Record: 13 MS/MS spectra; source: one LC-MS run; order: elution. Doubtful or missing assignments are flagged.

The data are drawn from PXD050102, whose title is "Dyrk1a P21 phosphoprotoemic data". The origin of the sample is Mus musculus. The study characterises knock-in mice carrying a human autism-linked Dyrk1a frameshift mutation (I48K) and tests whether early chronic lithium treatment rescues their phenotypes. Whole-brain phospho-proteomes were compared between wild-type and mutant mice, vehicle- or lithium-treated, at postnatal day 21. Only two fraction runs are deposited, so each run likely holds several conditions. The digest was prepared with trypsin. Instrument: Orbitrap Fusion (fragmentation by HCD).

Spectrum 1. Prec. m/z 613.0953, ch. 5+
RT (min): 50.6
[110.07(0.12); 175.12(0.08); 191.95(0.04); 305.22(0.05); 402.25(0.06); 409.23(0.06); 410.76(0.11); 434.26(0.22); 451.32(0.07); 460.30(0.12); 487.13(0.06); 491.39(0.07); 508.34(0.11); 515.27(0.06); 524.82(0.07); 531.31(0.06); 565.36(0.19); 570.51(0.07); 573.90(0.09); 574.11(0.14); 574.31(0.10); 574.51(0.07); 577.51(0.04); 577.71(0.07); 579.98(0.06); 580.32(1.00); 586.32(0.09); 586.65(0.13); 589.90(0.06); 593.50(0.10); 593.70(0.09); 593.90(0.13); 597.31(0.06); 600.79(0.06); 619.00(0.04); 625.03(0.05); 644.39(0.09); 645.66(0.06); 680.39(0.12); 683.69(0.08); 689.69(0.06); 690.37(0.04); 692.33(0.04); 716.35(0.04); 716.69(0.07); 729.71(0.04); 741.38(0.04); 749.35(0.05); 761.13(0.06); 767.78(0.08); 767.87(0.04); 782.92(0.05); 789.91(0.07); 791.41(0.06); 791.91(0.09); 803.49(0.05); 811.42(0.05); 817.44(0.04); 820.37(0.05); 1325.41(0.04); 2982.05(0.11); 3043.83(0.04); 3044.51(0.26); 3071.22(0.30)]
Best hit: [TMTpro]-EPIVEVRT[Phospho]EEERT[Phospho]PN[Deamidated]HDGGK[TMTpro]
How sure: good
Alternatives: [TMTpro]-EPIVEVRT[Phospho]EEERT[Phospho]PNHDGGK[TMTpro] as its M+1 isotope [speculative]
Deamidation and a 13C precursor both add about 1 Da.
Precursor mass error: -1.6 ppm
Annotation (top candidate): b1 = 434.26 | y3 = 565.36 | precursor-98^5 iso2 = 593.90 | y4 = 680.39 | immonium H = 110.07 | y2 = 508.34 | precursor-98^5 = 593.50 | b3 = 644.39 | precursor-98^5 iso1 = 593.70 | y1 = 451.32 | y5^2 = 409.23 | b2 = 531.31 | y7^2 = 515.27 | intact tag = 305.22

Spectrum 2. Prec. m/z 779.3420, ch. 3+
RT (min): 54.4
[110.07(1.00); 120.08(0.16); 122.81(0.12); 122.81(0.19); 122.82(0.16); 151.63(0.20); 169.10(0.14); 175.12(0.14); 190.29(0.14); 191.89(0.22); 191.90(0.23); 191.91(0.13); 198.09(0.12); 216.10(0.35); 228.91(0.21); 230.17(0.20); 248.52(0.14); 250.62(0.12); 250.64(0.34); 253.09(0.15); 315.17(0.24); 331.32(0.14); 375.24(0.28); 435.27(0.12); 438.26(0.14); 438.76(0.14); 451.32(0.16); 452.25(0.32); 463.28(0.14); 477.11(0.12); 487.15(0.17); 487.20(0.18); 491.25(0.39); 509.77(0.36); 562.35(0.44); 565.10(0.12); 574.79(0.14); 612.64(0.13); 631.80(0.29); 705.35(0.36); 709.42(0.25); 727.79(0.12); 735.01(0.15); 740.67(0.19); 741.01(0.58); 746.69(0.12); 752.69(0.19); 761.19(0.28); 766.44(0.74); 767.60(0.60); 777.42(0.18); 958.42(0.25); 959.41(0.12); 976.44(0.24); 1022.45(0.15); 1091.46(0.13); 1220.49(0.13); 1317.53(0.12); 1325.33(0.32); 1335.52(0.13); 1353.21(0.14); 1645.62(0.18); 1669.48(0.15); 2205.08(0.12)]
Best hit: [TMTpro]-SAVFGHDEDSS[Phospho]DQSDLSR
How sure: tentative
Alternatives: [TMTpro]-SAVFGHDEDS[Phospho]SDQSDLSR [tentative]
These differ only in where the modification sits.
Annotation (top candidate): immonium H = 110.07 | b5 = 766.44 | b3 = 562.35 | y6 = 705.35 | b7^2 = 509.77 | b6^2 = 452.25 | b9^2 = 631.80 | y3 = 375.24 | b4 = 709.42 | y9-98 = 976.44 | immonium F = 120.08 | b2 = 463.28 | y1 = 175.12 | y10-98 = 1091.46 | y11-98 = 1220.49 | y12-98 = 1335.52 | precursor-98^3 = 746.69

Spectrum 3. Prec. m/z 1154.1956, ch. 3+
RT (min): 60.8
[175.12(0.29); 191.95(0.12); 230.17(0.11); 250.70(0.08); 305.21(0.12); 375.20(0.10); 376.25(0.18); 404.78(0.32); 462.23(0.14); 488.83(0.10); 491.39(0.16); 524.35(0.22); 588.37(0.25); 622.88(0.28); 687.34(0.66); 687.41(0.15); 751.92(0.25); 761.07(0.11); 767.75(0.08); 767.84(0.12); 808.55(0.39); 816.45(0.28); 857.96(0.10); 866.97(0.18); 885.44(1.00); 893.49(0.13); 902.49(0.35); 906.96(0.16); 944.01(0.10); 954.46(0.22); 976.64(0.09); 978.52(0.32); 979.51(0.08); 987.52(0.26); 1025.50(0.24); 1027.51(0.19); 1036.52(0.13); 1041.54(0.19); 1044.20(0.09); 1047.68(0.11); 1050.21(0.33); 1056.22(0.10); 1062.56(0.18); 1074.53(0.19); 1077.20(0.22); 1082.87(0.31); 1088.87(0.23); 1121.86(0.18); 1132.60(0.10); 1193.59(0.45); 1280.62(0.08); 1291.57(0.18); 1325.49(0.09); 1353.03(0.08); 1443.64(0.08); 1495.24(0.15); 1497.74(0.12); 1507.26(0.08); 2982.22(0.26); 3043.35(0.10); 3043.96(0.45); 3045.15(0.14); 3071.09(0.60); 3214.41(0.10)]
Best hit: [TMTpro]-AK[TMTpro]PAAQS[Phospho]EEETATS[Phospho]PAAS[Phospho]PTPQSAER
How sure: tentative
Alternatives: [TMTpro]-AK[TMTpro]PAAQS[Phospho]EEET[Phospho]ATSPAAS[Phospho]PTPQSAER [speculative]; [TMTpro]-AK[TMTpro]PAAQS[Phospho]EEETAT[Phospho]SPAAS[Phospho]PTPQSAER [speculative]
These differ only in where the modification sits.
Annotation (top candidate): y8 = 885.44 | y6 = 687.34 | y12-98 = 1193.59 | b2 = 808.55 | b12-98^2 = 902.49 | b2^2 = 404.78 | y1 = 175.12 | b7-98^2 = 622.88 | b10-98^2 = 816.45 | b6^2 = 588.37 | b9-98^2 = 751.92 | y10-98 = 1025.50 | b5^2 = 524.35 | y9-98 = 954.46 | b11-98^2 = 866.97 | b1 = 376.25 | y12 = 1291.57 | b11-18^2 = 906.96 | b8-98^2 = 687.41 | y4 = 462.23 | b14-98^2 = 1036.52 | intact tag = 305.21 | b5 = 1047.68 | y3 = 375.20 | b4^2 = 488.83 | b4 = 976.64

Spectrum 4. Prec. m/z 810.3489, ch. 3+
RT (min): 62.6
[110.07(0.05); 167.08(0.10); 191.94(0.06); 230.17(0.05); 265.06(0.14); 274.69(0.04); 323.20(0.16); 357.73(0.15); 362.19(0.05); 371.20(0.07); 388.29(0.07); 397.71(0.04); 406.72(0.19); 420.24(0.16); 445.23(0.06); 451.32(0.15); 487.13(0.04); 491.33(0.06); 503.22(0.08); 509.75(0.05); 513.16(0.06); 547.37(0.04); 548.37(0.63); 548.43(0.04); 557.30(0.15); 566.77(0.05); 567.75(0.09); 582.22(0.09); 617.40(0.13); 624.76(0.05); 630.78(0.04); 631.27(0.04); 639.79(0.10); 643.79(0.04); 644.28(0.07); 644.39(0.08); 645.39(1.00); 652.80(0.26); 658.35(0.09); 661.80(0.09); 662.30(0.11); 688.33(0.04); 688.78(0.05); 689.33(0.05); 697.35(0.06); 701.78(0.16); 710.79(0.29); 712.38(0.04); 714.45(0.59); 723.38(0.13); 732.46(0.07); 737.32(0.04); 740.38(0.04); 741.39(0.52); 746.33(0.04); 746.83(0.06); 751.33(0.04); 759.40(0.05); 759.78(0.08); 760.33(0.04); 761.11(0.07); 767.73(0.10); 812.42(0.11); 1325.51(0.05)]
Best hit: [TMTpro]-DHTT[Phospho]PS[Phospho]ENGDVPS[Phospho]PK[TMTpro]
How sure: good
Precursor mass error: +0.1 ppm
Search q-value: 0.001
Annotation: y2 = 548.37 | y4-98 = 714.45 | b4-98 = 741.39 | b10-98^2 = 710.79 | y4^2 = 406.72 | b1 = 420.24 | y1 = 451.32 | b2 = 557.30 | y4-98^2 = 357.73 | internal PS[Phospho] = 265.06 | y3-98 = 617.40 | y4 = 812.42 | b3 = 658.35 | b7-98^2 = 567.75 | b10^2 = 759.78 | b6-98^2 = 503.22 | b4-98^2 = 371.20 | y3-18 = 697.35 | immonium H = 110.07 | b8-98^2 = 624.76 | b11-98^2 = 760.33 | y4-18^2 = 397.71 | y2^2 = 274.69

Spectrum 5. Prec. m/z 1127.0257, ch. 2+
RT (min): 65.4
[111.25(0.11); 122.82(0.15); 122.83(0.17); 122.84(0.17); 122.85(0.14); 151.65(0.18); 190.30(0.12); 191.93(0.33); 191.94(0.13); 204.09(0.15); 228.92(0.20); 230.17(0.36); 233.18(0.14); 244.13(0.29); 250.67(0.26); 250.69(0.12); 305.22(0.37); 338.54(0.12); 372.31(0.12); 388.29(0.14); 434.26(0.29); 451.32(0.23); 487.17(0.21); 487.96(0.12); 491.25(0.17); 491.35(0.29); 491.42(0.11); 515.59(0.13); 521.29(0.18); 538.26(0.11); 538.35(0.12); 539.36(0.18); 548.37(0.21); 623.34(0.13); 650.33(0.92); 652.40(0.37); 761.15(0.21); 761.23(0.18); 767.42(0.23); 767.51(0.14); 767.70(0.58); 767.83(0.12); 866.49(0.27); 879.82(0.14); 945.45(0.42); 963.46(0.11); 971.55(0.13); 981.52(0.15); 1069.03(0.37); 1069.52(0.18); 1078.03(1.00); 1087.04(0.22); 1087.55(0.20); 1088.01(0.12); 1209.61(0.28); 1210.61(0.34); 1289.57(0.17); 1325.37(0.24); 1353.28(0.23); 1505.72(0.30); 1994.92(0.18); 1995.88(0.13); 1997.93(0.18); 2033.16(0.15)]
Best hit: [TMTpro]-ESEPES[Phospho]PMDVDNSK[TMTpro] as its M+1 isotope
How sure: firm
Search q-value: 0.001
Annotation: b3 = 650.33 | b6-98 = 945.45 | y3 = 652.40 | intact tag = 305.22 | y8 iso1 = 1210.61 | b1 = 434.26 | y8 = 1209.61 | y5 = 866.49 | y4 = 767.42 | y1 = 451.32 | b2 = 521.29 | y2 iso1 = 539.36 | y6 = 981.52 | y2 = 538.35

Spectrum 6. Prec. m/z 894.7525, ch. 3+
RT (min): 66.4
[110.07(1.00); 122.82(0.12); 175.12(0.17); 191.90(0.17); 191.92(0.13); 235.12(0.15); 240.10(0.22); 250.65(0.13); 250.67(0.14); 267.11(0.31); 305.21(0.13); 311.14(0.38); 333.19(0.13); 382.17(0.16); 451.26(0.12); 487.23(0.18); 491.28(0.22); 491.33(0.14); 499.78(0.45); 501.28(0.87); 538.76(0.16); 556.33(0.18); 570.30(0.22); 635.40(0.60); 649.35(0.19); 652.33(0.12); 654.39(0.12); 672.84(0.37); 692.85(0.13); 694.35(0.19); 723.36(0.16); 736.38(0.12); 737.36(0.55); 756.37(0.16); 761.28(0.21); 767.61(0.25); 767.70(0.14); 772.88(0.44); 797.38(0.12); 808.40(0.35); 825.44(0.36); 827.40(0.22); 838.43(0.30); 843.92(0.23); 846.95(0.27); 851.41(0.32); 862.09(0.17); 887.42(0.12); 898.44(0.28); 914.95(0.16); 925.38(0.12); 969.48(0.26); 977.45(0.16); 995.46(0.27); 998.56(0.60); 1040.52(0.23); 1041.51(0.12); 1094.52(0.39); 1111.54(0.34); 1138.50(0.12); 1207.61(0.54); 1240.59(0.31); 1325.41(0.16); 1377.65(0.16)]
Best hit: [TMTpro]-SEQSN[Deamidated]GSVLHEAAAAAADS[Phospho]PAGTR
How sure: good
Precursor mass error: +3.8 ppm
Annotation: immonium H = 110.07 | y5 = 501.28 | b11^2 = 737.36 | b9 = 1207.61 | b12^2 = 772.88 | b8 = 1094.52 | b10^2 = 672.84 | b13^2 = 808.40 | y13-98 = 1111.54 | b5 = 851.41 | y14-98 = 1240.59 | internal HE = 267.11 | y10-98 = 898.44 | b7 = 995.46 | y11-98 = 969.48 | b14^2 = 843.92 | y12-98 = 1040.52 | y6-98 = 570.30 | y9-98 = 827.40 | b3 = 649.35 | precursor-98^3 = 862.09 | y1 = 175.12 | y8-98 = 756.37 | b7-18 = 977.45 | b16^2 = 914.95 | y15-98 = 1377.65 | y3 = 333.19 | intact tag = 305.21 | y9 = 925.38 | y12 = 1138.50 | b4 = 736.38

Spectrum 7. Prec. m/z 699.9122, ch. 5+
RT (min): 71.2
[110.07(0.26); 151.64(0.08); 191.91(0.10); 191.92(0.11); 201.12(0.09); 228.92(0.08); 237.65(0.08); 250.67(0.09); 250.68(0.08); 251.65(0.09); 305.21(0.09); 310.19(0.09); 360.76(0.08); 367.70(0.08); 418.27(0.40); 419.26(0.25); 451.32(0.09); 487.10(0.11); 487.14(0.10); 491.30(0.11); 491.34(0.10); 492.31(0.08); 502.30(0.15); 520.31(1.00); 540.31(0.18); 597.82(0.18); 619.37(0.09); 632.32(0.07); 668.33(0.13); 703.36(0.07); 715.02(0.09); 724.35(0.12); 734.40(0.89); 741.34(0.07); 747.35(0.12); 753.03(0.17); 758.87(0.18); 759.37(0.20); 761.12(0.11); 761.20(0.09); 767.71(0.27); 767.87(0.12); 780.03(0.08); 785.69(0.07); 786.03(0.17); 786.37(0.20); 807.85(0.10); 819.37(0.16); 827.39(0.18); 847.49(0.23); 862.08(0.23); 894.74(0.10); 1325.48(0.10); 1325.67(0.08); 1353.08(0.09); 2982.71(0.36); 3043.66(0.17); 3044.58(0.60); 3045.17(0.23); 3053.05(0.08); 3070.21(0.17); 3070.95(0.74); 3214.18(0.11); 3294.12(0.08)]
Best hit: [TMTpro]-NTVDLVNT[Phospho]HHLHS[Phospho]S[Phospho]SDDEDDRLK[TMTpro]
How sure: speculative
Alternatives: [TMTpro]-NTVDLVNTHHLHS[Phospho]S[Phospho]S[Phospho]DDEDDRLK[TMTpro] [speculative]; [TMTpro]-NTVDLVNT[Phospho]HHLHS[Phospho]SS[Phospho]DDEDDRLK[TMTpro] [speculative]; [TMTpro]-NTVDLVNT[Phospho]HHLHSS[Phospho]S[Phospho]DDEDDRLK[TMTpro] [speculative]
These differ only in where the modification sits.
Annotation (top candidate): b2 = 520.31 | b4 = 734.40 | y4^2 = 418.27 | immonium H = 110.07 | b1 = 419.26 | b5 = 847.49 | y6^2 = 540.31 | y7^2 = 597.82 | b2-18 = 502.30 | y1 = 451.32 | intact tag = 305.21 | b3 = 619.37 | y3^2 = 360.76 | a2 = 492.31

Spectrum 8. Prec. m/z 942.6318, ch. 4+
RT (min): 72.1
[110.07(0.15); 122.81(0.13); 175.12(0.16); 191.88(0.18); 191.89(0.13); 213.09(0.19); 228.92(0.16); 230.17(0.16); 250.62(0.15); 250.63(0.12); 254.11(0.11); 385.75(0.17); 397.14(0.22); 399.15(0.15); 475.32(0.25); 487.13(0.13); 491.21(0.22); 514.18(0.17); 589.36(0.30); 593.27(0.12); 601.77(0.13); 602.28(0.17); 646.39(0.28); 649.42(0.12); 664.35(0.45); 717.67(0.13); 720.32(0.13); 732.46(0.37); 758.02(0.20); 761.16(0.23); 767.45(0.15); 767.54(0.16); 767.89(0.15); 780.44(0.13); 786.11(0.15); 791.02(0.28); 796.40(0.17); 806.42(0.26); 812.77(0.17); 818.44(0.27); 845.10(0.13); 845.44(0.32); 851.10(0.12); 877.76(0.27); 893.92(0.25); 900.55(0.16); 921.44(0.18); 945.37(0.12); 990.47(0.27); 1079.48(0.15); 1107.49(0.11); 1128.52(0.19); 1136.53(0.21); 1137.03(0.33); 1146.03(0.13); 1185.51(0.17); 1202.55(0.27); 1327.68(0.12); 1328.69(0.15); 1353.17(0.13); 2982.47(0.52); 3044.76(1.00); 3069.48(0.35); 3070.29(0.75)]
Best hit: [TMTpro]-GLNGC[Carbamidomethyl]DS[Phospho]PDPDADDS[Phospho]VGHS[Phospho]PESEDK[TMTpro]YR
How sure: good
Precursor mass error: -1.3 ppm
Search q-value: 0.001
Annotation: y8^2 = 664.35 | y12-98^2 = 845.44 | b3 = 589.36 | b4 = 646.39 | b9-98 = 1202.55 | b7-98 = 990.47 | b5 = 806.42 | b2 = 475.32 | b6 = 921.44 | internal PDADD = 514.18 | y3^2 = 385.75 | y1 = 175.12 | immonium H = 110.07 | y16-98^2 = 1079.48 | y8 iso1 = 1328.69 | internal DPDA = 399.15 | y8 = 1327.68

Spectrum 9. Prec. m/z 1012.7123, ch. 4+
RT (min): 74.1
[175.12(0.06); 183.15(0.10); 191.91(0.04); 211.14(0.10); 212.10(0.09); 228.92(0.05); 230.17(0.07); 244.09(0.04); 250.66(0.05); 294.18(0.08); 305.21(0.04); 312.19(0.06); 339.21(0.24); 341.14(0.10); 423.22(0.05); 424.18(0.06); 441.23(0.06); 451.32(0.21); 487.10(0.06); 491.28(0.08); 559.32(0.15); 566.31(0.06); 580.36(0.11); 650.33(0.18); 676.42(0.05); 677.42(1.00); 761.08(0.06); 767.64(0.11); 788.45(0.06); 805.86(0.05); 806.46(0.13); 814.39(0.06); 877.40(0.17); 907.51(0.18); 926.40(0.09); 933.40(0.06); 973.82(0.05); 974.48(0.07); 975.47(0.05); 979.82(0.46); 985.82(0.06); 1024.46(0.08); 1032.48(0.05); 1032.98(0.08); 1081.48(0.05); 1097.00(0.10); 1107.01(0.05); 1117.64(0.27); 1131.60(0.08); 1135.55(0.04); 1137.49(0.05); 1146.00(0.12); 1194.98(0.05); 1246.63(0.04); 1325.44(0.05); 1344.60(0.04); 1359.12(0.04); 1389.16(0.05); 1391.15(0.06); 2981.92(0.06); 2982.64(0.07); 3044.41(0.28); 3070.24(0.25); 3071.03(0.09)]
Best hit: [TMTpro]-TEDERITNHEDGS[Phospho]PVNEPNETT[Phospho]PLTEPEK[TMTpro] as its M+1 isotope
How sure: speculative
Alternatives: [TMTpro]-TEDERIT[Phospho]NHEDGS[Phospho]PVNEPNETTPLTEPEK[TMTpro] as its M+1 isotope [speculative]; [TMTpro]-TEDERITNHEDGS[Phospho]PVNEPNET[Phospho]TPLTEPEK[TMTpro] as its M+1 isotope [speculative]; [TMTpro]-TEDERITN[Deamidated]HEDGSPVNEPNET[Phospho]T[Phospho]PLTEPEK[TMTpro] [speculative]
Annotation (top candidate): y3 = 677.42 | y7 = 1117.64 | y3^2 = 339.21 | y1 = 451.32 | y5 = 907.51 | b3 = 650.33 | y7^2 = 559.32 | y4 = 806.46 | b17-17^2 = 1146.00 | y2 = 580.36 | internal PL = 211.14 | internal PL-28 = 183.15 | internal NEP = 341.14 | b13-17^2 = 926.40 | internal PN = 212.10 | internal PLT-18 = 294.18 | b15-17^2 = 1024.46 | y15-17^2 = 1032.98 | b7-18 = 1131.60 | internal PLTE = 441.23 | b11-17^2 = 814.39 | internal PLT = 312.19 | y4-18 = 788.45 | b7-18^2 = 566.31 | b16-17^2 = 1081.48 | b8-17 = 1246.63 | intact tag = 305.21 | internal NE = 244.09

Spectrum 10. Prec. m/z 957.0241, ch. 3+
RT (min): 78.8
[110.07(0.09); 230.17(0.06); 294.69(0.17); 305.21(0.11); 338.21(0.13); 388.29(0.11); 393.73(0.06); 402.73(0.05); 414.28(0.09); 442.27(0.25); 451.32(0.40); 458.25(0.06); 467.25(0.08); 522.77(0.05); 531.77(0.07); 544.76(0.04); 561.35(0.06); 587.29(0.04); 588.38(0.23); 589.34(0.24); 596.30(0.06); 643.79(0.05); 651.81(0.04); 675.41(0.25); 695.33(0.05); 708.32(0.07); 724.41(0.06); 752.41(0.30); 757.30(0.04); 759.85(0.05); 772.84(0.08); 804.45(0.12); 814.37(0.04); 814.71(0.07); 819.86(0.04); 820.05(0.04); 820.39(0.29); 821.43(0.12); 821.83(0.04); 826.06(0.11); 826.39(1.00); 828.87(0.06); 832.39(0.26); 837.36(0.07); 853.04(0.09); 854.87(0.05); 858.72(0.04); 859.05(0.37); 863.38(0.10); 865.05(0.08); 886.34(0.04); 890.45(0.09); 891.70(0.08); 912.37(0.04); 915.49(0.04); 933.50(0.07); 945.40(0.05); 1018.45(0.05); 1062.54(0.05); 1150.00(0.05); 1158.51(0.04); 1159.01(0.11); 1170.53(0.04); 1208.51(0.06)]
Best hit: [TMTpro]-HFYS[Phospho]S[Phospho]S[Phospho]ES[Phospho]EEEEESHK[TMTpro]
How sure: good
Precursor mass error: +0.0 ppm
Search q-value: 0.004
Annotation: y1 = 451.32 | b3 = 752.41 | b1 = 442.27 | y3 = 675.41 | b2 = 589.34 | y2 = 588.38 | y2^2 = 294.69 | y3^2 = 338.21 | b4-98 = 821.43 | y4 = 804.45 | intact tag = 305.21 | a1 = 414.28 | immonium H = 110.07 | y5^2 = 467.25 | y6^2 = 531.77 | y5 = 933.50 | a3 = 724.41 | a2 = 561.35 | y4-18^2 = 393.73 | y7^2 = 596.30 | y5-18^2 = 458.25 | y6-18^2 = 522.77 | y10-98^2 = 759.85 | y9-98^2 = 695.33 | y6 = 1062.54 | y4^2 = 402.73 | y5-18 = 915.49 | y7-18^2 = 587.29 | y8-18^2 = 651.81

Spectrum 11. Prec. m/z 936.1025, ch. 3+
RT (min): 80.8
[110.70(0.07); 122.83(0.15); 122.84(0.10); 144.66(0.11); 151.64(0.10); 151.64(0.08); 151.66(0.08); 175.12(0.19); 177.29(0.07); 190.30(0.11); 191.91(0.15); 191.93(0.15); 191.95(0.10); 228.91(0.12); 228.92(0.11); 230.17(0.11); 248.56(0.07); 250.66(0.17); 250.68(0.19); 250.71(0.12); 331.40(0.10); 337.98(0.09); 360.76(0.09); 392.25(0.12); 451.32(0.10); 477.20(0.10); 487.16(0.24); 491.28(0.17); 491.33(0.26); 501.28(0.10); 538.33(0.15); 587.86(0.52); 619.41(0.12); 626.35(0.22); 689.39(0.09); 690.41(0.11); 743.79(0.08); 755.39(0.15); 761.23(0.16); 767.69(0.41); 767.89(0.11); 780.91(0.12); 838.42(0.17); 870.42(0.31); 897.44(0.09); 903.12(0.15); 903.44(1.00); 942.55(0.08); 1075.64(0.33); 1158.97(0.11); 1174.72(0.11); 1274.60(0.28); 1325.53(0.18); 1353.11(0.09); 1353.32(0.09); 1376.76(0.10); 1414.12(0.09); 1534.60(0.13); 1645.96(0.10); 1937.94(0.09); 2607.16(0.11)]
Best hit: [TMTpro]-SAYQ[Deamidated]DY[Phospho]DSDSDVPEELK[TMTpro]R
How sure: fair
Annotation: precursor-98^3 = 903.44 | y7^2 = 587.86 | y6 = 1075.64 | b5 = 870.42 | b3 = 626.35 | y1 = 175.12 | y12-18^2 = 838.42 | b4 = 755.39 | y6^2 = 538.33 | y11-18^2 = 780.91 | b1 = 392.25 | y7 = 1174.72 | y9 = 1376.76 | y3^2 = 360.76

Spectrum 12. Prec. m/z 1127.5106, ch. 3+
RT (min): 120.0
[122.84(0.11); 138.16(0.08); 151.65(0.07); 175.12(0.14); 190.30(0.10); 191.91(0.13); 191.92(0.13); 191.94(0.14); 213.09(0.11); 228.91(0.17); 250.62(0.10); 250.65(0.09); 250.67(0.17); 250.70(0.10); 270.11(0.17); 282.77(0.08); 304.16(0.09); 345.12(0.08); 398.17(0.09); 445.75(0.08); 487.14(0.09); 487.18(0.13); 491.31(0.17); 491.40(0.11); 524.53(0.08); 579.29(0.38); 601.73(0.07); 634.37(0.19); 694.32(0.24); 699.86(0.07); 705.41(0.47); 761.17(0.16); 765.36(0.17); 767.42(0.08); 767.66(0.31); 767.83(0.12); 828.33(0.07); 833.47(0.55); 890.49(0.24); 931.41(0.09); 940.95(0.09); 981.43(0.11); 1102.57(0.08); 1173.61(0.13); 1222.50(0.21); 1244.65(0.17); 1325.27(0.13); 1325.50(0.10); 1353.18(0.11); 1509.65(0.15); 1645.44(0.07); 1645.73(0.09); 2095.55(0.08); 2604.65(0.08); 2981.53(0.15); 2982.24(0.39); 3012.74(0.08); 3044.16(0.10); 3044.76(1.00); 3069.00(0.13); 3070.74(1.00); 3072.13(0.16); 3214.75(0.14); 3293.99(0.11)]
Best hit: [TMTpro]-ESLAQGPDAAT[Phospho]ADELSSLGSDSEAN[Deamidated]GFAER
How sure: good
Precursor mass error: +5.9 ppm
Annotation: b5 = 833.47 | b4 = 705.41 | y5 = 579.29 | b6 = 890.49 | y6 = 694.32 | y12-18 = 1222.50 | b3 = 634.37 | internal GPD = 270.11 | y7 = 765.36 | b10 = 1244.65 | y15-18 = 1509.65 | y1 = 175.12 | b9 = 1173.61 | y9 = 981.43 | y2 = 304.16 | internal QGPD = 398.17 | b8 = 1102.57

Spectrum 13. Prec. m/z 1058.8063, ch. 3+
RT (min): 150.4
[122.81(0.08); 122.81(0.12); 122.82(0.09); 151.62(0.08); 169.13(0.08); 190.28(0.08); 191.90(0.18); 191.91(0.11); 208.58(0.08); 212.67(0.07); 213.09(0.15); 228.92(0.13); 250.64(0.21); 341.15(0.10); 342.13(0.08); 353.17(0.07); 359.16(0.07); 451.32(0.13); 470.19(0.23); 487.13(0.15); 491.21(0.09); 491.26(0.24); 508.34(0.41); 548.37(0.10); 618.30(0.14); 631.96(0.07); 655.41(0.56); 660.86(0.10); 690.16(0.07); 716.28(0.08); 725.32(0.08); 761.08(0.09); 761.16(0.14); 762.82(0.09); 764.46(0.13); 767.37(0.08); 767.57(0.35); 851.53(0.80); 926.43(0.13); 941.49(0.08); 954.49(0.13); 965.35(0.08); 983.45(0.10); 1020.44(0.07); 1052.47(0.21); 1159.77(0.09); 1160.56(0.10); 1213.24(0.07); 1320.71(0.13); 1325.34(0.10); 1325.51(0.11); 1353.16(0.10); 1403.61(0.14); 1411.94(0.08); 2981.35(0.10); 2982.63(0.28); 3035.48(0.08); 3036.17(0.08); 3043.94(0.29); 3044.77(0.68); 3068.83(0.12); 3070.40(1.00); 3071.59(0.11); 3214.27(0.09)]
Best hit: [TMTpro]-EDS[Phospho]PLGS[Phospho]PGSQPGT[Phospho]PDEQPVFGK[TMTpro]
How sure: tentative
Alternatives: [TMTpro]-EDS[Phospho]PLGS[Phospho]PGS[Phospho]QPGTPDEQPVFGK[TMTpro] [speculative]
These differ only in where the modification sits.
Annotation (top candidate): y5 = 851.53 | y3 = 655.41 | y2 = 508.34 | internal PDEQ = 470.19 | b7-98 = 1052.47 | b3-98 = 618.30 | y1 = 451.32 | b5 = 926.43 | y9 = 1320.71 | b6 = 983.45 | y9^2 = 660.86 | b3 = 716.28 | internal PDE = 342.13